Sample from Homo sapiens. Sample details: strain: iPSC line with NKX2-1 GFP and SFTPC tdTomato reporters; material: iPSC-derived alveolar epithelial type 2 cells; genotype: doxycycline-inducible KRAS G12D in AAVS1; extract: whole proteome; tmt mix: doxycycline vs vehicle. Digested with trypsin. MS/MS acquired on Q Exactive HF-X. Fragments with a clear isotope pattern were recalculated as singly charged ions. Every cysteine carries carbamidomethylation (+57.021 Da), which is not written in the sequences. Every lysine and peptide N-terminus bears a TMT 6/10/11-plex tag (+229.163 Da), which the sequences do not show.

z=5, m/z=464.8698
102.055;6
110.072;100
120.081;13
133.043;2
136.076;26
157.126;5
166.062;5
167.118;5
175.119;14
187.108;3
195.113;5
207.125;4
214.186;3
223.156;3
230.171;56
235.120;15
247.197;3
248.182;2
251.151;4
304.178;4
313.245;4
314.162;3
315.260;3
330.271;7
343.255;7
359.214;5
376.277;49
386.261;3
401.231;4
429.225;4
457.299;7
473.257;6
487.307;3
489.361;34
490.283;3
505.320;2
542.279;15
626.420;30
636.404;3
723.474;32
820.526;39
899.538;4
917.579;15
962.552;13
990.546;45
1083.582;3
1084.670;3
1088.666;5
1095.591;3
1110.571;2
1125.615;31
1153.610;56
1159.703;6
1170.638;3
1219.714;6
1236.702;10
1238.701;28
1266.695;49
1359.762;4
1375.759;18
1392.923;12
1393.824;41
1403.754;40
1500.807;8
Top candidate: ENCKYLHPPPHLK
Posterior probability: 99%
Competing matches: none
Modified residues: only the fixed ones
Chemical formula: C98[13C]12H173N24[15N]3O25S
Mass error: -0.2 ppm
Bonds covered: 11 of 12
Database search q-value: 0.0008
Precursor neutral mass: 2319.313 Da
Order taken from the database: C3-K4
Fragment matches: E immonium (102.055), H immonium (110.072), C(cam) immonium (133.043), Y immonium (136.076), int PP-CO (167.118), int PP (195.113), int HP-CO (207.125), int LH-CO (223.156), cleaved tag (230.171), int HP (235.120), int LH (251.151), b1 (359.214), y1 (376.277), int HPPP (429.225), b2 (473.257), y2 (489.361), y3 (626.420), y4 (723.474), y5 (820.526), y6 (917.579), a4 (962.552), b4 (990.546), a5 (1125.615), b5 (1153.610), a6 (1238.701), b6 (1266.695), a7 (1375.759), b7 (1403.754), b8 (1500.807)